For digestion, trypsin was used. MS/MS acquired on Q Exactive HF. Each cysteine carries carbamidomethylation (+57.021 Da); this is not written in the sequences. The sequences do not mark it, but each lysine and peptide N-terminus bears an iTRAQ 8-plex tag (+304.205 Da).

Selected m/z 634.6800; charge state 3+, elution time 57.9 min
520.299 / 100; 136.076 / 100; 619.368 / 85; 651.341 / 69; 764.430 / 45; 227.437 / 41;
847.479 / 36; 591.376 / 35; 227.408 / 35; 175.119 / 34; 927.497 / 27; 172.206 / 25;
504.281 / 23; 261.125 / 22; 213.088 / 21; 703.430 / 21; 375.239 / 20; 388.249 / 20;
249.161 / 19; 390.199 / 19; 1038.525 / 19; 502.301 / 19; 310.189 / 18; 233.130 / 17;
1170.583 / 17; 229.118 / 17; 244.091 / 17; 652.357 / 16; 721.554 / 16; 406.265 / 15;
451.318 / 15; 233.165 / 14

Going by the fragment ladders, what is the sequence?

Precursor neutral mass is 1901.018 Da (m/z 634.6800, charge state 3+).

Reading from the C-terminal end, the y series starts at water plus a proton (19.018):
y1 175.119: +156.101 = R
y3 375.239: +200.120 = perhaps L/I + S, or T + V (order unknown)
y4 504.281: +129.042 = E
y5 651.341: +147.060 = F
y6 764.430: +113.089 = L/I
y7 927.497: +163.067 = Y
y9 1170.583: +243.086 = perhaps D + Q, or E + N, or G + W (order unknown)
Taking the last y ion from MH+ leaves 731.44 = a gap (residues unknown)

b-ion ladder, read starting at the N-terminus, from a single proton (1.007):
b1 406.265: +405.258 = T with the terminal +304.21
b2 520.299: +114.034 = N
b3 619.368: +99.069 = V
b5 847.479: +228.111 = perhaps D + L/I, or E + V, or M + P (order unknown)

The complement of y 1170.583 lies 113.08 from b 619.368: L/I
The complement of y 1170.583 lies 115.03 from b 847.479: D
The complement of y 927.497 lies 128.06 from b 847.479: Q

Partial sequence: TNVLDQYLFE[gap 200.120]R. Any L could be I.

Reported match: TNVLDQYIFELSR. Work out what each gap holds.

- LS: calculated 200.116, observed 200.120
The peptide's calculated mass is 1901.020 Da.

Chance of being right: 0.99
Identified fragments: 175.12 is y1, 375.24 is y3, 504.28 is y4, 651.34 is y5, 764.43 is y6, 927.50 is y7, 1170.58 is y9, 406.27 is b1, 520.30 is b2, 619.37 is b3, 847.48 is b5, 1038.53 is y8-NH3, 502.30 is b2-H2O, 591.38 is a3, 229.12 is internal-LD, 136.08 is imm(Y)